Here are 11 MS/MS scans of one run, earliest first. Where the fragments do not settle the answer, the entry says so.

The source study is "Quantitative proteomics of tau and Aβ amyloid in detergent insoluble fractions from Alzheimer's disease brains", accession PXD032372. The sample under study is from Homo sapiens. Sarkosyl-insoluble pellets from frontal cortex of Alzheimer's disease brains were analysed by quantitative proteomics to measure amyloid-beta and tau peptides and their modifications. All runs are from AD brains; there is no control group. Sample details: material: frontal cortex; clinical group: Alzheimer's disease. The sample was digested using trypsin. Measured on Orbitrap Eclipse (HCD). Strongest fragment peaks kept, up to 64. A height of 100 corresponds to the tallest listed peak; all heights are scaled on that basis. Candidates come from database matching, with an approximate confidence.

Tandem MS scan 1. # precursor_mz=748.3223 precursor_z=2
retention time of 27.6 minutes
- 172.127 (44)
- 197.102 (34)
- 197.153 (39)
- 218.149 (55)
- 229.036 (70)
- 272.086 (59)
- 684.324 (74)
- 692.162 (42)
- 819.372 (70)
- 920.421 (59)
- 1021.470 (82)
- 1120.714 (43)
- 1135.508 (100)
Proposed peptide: SDSANTTIEDEDAK [0.90]
Mods: none; Monoisotopic mass: 1494.6322 Da; Error: -1.4 ppm; Bonds covered: 5 of 13; Protein's organism: Homo sapiens; Residues whose order the peaks leave open: S1-A4, I8-D12, A13-K14
Matched peaks:
218.149	y2+
272.086	b3-H2O+
819.372	y7+
920.421	y8+
1021.470	y9+
1135.508	y10+

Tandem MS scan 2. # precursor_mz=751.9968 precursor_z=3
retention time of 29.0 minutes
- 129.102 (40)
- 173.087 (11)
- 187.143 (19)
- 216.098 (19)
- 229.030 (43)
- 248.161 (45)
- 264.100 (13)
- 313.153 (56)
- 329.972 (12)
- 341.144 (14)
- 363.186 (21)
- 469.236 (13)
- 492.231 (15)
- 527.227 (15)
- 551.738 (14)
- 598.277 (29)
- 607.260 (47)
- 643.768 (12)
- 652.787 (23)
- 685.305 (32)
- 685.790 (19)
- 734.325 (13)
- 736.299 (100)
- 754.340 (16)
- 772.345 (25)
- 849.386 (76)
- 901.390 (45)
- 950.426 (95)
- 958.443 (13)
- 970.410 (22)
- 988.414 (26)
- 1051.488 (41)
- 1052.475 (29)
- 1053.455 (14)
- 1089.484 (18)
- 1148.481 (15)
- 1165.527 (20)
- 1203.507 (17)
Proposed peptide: SD(-h2o)GVKESSESTNTTIEDEDTK [0.45] / S(-h2o)DGVKESSESTNTTIEDEDTK [0.30]
The fragments leave the site open.
Matched peaks for the leading candidate:
129.102	y1-H2O+
216.098	int TN
248.161	y2+
313.153	a4+
341.144	b4+
363.186	y3+
469.236	b5+
492.231	y4+
598.277	b6+
607.260	y5+
643.768	b13-H2O++
652.787	b13++
685.305	b7+
736.299	y6+
754.340	b8-H2O+
772.345	b8+
849.386	y7+
901.390	b9+
950.426	y8+
970.410	b10-H2O+
988.414	b10+
1051.488	y9+
1089.484	b11+
1148.481	y10-NH3+
1165.527	y10+
1203.507	b12+

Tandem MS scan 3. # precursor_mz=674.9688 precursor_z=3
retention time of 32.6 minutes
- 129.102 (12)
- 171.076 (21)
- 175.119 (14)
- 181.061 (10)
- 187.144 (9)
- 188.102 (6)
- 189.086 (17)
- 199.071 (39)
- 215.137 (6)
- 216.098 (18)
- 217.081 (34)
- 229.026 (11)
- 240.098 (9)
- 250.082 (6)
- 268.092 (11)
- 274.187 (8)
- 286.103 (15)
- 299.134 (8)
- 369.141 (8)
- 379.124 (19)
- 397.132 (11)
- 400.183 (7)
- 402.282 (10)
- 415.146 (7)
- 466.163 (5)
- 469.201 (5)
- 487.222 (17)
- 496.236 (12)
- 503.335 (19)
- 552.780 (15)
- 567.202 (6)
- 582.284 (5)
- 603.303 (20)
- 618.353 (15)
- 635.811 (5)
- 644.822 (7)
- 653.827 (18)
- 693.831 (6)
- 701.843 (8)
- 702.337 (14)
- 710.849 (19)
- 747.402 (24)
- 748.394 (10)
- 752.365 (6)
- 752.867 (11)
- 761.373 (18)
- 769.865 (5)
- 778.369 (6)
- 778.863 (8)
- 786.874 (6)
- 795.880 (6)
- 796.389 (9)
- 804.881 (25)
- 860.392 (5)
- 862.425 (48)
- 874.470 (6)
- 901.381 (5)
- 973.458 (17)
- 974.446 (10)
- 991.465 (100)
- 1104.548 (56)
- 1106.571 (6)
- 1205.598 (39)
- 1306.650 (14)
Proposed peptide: ESS(-h2o)ESTNTTIEDEDTKVR [0.35] / ES(-h2o)SESTNTTIEDEDTKVR [0.15] / ESSE(-h2o)STNTTIEDEDTKVR [0.15] / E(-h2o)SSESTNTTIEDEDTKVR [0.10]
The fragments leave the site open.
Matched peaks for the leading candidate:
175.119	y1+
187.144	int TI-CO
188.102	int TN-CO
189.086	a2+
199.071	b2-H2O+
215.137	int TI
216.098	int TN
217.081	b2+
268.092	b3-H2O+
274.187	y2+
286.103	b3+
397.132	b4-H2O+
402.282	y3+
415.146	b4+
496.236	y8++
503.335	y4+
552.780	y9++
603.303	y10++
618.353	y5+
644.822	y11-H2O++
653.827	y11++
701.843	y12-H2O++
702.337	y12-NH3++
710.849	y12++
747.402	y6+
752.365	y13-H2O++
752.867	y13-NH3++
761.373	y13++
795.880	y14-H2O++
796.389	y14-H2O++ isotope
804.881	y14++
860.392	y15-H2O++
862.425	y7+
973.458	y8-H2O+
974.446	y8-NH3+
991.465	y8+
1104.548	y9+
1205.598	y10+
1306.650	y11+

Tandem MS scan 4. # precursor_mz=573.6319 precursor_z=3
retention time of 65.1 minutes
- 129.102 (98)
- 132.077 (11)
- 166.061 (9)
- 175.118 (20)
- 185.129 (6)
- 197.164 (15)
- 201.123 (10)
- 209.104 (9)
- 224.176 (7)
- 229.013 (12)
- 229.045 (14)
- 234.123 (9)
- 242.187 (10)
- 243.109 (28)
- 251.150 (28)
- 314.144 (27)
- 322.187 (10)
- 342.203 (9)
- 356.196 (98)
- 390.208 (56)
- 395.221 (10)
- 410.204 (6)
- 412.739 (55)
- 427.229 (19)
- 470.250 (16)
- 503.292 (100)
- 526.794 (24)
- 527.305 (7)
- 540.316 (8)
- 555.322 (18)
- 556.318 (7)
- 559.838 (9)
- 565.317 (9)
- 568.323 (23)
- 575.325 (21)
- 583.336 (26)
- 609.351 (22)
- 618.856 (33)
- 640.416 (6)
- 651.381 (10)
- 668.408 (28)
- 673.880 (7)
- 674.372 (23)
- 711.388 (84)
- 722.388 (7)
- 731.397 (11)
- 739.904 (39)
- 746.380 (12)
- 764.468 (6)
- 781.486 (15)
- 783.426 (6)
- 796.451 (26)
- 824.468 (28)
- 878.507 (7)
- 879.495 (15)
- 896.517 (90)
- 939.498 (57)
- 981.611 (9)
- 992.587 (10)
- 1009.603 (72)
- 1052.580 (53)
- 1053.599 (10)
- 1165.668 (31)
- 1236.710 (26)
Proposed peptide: VTRPQELDLTHQGQP [0.50]
Matched peaks:
201.123	b2+
342.203	int LDL
356.196	b6++
412.739	b7++
470.250	b8++
526.794	b9++
565.317	b5-NH3+
711.388	b6+
824.468	b7+
939.498	b8+
1052.580	b9+

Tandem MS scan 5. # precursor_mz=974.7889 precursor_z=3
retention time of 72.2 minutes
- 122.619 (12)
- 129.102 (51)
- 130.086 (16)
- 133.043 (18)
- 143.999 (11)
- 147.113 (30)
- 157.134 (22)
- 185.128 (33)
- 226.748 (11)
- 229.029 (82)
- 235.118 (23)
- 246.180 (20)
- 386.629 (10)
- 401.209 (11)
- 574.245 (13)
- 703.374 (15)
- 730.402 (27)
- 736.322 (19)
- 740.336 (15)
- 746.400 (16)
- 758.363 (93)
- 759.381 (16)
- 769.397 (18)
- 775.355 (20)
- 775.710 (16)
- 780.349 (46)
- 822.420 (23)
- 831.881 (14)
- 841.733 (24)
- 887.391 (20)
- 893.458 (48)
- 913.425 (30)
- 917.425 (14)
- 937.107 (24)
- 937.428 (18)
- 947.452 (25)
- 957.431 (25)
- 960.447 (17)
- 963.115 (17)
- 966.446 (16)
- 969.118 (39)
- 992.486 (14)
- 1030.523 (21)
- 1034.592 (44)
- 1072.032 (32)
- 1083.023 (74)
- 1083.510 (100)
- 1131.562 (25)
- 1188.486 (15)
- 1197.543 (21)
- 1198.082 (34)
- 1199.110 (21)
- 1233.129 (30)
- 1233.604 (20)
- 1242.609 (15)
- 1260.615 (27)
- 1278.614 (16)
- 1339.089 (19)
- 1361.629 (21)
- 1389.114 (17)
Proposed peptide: LATDKNDPHLC(cam)DFIETHYLNEQVK, carrying a sodium ion in place of a proton (+21.982 Da) at an undetermined site [0.90]
Protein's organism: Homo sapiens
Matched peaks:
129.102	y1-H2O+
130.086	y1-NH3+
133.043	imm. C(cam)
147.113	y1+
157.134	a2+
185.128	b2+
235.118	int PH
246.180	y2+
401.209	b4+
730.402	y6+
758.363	b7+
775.355	b13++
831.881	b14++
887.391	b15-H2O++
893.458	y7+
913.425	y22+++
957.431	y15-NH3++
969.118	precursor-NH3+++
992.486	b9+
1030.523	y8+
1083.023	y17++
1131.562	y9+
1197.543	y19++
1242.609	y10-H2O+
1260.615	y10+
1339.089	b22++

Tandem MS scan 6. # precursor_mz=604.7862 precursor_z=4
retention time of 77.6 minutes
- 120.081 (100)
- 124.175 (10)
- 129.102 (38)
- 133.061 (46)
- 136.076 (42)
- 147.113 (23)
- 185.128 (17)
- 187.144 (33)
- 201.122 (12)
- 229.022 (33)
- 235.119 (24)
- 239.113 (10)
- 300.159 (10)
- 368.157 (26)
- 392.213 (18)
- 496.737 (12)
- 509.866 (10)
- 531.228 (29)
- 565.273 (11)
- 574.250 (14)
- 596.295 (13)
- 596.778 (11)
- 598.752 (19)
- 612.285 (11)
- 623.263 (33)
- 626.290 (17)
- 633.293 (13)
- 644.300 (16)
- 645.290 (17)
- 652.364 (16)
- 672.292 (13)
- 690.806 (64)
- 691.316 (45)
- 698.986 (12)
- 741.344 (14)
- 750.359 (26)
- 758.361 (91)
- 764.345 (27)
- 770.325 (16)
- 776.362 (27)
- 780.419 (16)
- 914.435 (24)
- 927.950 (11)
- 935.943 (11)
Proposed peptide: LATDKNDPHLC(cam)DFIETHYLN [0.90]
Mods: carbamidomethylation on C11; Monoisotopic mass: 2415.1165 Da; Error: -0.3 ppm; Bonds covered: 9 of 19; Protein's organism: Homo sapiens; Residues whose order the peaks leave open: L1-A2, T3-D7, P8-H9, L10-C11, E15-T16, H17-L19
Matched peaks:
120.081	imm. F
133.061	y1+
136.076	imm. Y
185.128	b2+
235.119	int PH
239.113	int TH
368.157	int ETH
496.737	b9++
633.293	b11++
690.806	b12++
741.344	b7-NH3+
758.361	b7+
764.345	b13++
770.325	int PHLC(cam)DF
776.362	y6+
935.943	b16++

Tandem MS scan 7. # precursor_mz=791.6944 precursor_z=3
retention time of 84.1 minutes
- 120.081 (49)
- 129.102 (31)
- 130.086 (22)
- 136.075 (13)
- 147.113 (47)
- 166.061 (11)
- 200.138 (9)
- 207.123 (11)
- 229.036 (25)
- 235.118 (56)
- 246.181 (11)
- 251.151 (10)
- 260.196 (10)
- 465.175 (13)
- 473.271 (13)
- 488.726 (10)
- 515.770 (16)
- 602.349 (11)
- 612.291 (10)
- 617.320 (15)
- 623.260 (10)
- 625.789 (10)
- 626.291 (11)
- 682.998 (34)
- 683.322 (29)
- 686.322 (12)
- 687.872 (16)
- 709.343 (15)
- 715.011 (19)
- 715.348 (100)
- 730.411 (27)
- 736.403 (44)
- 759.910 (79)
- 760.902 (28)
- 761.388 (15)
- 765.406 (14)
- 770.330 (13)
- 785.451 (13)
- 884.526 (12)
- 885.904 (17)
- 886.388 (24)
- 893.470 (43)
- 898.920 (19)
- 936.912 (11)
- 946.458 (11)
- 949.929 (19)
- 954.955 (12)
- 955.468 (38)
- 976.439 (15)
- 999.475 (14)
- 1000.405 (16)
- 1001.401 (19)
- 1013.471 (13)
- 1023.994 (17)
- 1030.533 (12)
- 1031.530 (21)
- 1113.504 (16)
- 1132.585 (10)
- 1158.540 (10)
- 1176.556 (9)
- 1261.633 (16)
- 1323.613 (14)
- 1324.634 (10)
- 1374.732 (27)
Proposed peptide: N(deam)DPHLC(cam)DFIETHYLNEQVK [0.80]
Matched peaks:
120.081	imm. F
129.102	y1-H2O+
130.086	y1-NH3+
136.075	imm. Y
147.113	y1+
246.181	y2+
465.175	b4+
515.770	y8++
617.320	y5+
623.260	int PHLC(cam)D
715.011	y17+++
730.411	y6+
760.902	y12++
770.330	int PHLC(cam)DF
893.470	y7+
946.458	y15-NH3++
954.955	y15++
1030.533	y8+

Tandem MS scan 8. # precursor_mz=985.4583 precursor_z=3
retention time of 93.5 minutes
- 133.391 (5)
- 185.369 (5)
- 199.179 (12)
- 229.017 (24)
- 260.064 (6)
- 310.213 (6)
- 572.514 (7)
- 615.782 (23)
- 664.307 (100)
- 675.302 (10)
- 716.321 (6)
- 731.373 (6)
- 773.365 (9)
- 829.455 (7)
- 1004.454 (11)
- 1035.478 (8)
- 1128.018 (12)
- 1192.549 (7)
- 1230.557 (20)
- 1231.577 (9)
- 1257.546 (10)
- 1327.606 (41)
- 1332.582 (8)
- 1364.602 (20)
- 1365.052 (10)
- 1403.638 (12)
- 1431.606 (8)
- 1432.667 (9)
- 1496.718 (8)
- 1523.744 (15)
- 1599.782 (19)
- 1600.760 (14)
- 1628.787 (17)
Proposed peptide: LLSQEEGEYFNVPVPPEGSEANEELR with a sodium ion in place of a proton (+21.982 Da); the site is not settled [0.40]
Matched peaks:
199.179	a2+
615.782	y11++
664.307	y12++
731.373	y6+
1004.454	y9+
1128.018	y20++
1192.549	y21++
1230.557	y11+
1327.606	y12+
1332.582	b11+
1364.602	y24++
1523.744	y14+

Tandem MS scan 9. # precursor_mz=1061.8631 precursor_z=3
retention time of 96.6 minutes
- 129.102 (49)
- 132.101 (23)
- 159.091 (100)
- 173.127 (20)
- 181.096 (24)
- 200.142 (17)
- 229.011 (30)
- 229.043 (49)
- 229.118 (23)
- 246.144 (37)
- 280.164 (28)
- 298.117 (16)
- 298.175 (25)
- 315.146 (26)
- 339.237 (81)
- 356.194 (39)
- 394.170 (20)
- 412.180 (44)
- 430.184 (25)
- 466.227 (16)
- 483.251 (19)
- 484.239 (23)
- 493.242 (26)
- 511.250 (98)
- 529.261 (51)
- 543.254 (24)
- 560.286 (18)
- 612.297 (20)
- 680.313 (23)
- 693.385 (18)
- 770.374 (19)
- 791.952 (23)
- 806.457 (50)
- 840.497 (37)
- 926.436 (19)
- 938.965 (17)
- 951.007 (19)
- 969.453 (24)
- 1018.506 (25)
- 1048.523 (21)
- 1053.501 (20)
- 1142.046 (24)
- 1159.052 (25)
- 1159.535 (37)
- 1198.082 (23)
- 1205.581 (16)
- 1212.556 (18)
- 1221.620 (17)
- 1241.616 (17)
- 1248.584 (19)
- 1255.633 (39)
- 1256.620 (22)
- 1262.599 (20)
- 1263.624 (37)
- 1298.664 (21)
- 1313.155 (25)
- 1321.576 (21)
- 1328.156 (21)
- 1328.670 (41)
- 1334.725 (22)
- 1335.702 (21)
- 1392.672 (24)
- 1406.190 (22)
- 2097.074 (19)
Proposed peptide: SGSPTVPIKPPC(cam)IPN(deam)GKENFSGGTSLWQNI [0.45] / SGSPTVPIKPPC(cam)IPNGKEN(deam)FSGGTSLWQNI [0.15]
Matched peaks for the leading candidate:
132.101	y1+
159.091	imm. W
229.118	y2-NH3+
246.144	y2+
280.164	int PTV-H2O
298.175	int PTV
339.237	int PIK
356.194	y3-H2O+
412.180	b5-H2O+
511.250	b6-H2O+
529.261	b6+
543.254	y4-NH3+
560.286	y4+
1053.501	y19-NH3++
1159.052	y21++
1221.620	b12+
1328.156	y24++
1334.725	b13+

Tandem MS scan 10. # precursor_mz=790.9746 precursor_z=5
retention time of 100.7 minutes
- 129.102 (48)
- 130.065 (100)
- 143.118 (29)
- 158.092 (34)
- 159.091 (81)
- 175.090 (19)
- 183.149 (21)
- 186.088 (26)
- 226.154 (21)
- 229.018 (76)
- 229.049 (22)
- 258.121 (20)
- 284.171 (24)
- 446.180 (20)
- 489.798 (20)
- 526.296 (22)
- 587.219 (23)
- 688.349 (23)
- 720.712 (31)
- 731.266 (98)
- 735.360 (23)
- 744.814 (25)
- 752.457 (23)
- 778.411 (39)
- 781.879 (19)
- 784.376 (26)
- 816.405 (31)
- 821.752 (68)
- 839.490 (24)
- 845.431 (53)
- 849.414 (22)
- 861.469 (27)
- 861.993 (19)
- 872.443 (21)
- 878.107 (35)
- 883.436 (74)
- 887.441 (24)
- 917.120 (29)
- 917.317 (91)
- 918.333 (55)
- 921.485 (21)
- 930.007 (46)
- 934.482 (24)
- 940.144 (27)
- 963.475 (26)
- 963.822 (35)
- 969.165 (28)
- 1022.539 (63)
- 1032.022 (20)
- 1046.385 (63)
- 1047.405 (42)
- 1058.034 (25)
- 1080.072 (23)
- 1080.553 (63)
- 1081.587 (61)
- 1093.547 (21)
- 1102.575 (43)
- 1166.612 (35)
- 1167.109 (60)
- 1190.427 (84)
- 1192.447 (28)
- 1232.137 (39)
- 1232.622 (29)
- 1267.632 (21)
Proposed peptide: KPDC(cam)DDWESGLNAMEC(cam)ALHLEK(cam)NVNQSLLELHK [0.30] / KPDC(cam)DDWESGLNAMEC(cam)ALHLE(cam)KNVNQSLLELHK [0.25] / KPDC(cam)DDWESGLNAMEC(cam)ALH(cam)LEKNVNQSLLELHK [0.20]
The fragments leave the site open.
Matched peaks for the leading candidate:
129.102	y1-H2O+
158.092	int NA-CO
159.091	imm. W
186.088	int NA
226.154	b2+
284.171	y2+
526.296	y4+
587.219	b10-NH3++
731.266	b6+
744.814	b13++
752.457	y6+
821.752	y20+++
839.490	y7+
845.431	y21+++
861.469	y14++
883.436	y22+++
921.485	y15-NH3++
930.007	y15++
940.144	y24+++
969.165	y25+++
1046.385	b8+
1081.587	y9+
1166.612	y19++
1167.109	y19++ isotope
1190.427	b10+
1232.137	y20++
1267.632	y21++

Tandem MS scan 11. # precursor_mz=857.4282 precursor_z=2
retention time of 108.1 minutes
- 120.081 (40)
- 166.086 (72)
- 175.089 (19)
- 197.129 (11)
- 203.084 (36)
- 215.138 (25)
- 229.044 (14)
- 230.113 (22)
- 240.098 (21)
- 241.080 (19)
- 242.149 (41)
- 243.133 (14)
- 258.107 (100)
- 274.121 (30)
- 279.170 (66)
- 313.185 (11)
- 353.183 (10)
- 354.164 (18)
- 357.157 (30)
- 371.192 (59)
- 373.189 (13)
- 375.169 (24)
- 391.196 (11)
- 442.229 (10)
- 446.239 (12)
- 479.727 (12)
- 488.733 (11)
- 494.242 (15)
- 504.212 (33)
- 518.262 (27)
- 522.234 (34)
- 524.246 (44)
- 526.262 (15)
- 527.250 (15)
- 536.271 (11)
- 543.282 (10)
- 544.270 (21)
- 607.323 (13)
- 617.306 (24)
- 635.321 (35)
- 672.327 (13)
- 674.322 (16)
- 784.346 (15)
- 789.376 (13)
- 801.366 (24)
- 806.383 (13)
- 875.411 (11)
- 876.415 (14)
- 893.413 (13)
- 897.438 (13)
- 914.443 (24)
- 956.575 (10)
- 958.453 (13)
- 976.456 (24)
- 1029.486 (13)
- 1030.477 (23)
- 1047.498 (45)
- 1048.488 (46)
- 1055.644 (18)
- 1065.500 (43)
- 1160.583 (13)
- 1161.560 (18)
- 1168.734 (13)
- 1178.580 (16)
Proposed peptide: MAATFIGNSTAIQELF [0.99]
Mods: none; Monoisotopic mass: 1712.8444 Da; Error: -1.5 ppm; Bonds covered: 11 of 15; Protein's organism: Homo sapiens; Residues whose order the peaks leave open: M1-A2, G7-N8, T10-A11, Q13-E14
Matched peaks:
120.081	imm. F
166.086	y1+
175.089	a2+
203.084	b2+
215.138	int EL-CO
230.113	int QE-CO
240.098	int QE-H2O
242.149	int IQ
243.133	int EL
258.107	int QE
274.121	b3+
279.170	y2+
313.185	int AIQ
353.183	int IQE-H2O
357.157	b4-H2O+
371.192	int IQE
375.169	b4+
391.196	int AATF
442.229	int AIQE
494.242	a5+
518.262	y4-H2O+
522.234	b5+
536.271	y4+
607.323	a6+
617.306	b6-H2O+
635.321	b6+
806.383	b8+
875.411	b9-H2O+
893.413	b9+
976.456	b10-H2O+
1047.498	b11-H2O+
1065.500	b11+
1160.583	b12-H2O+
1161.560	b12-NH3+
1178.580	b12+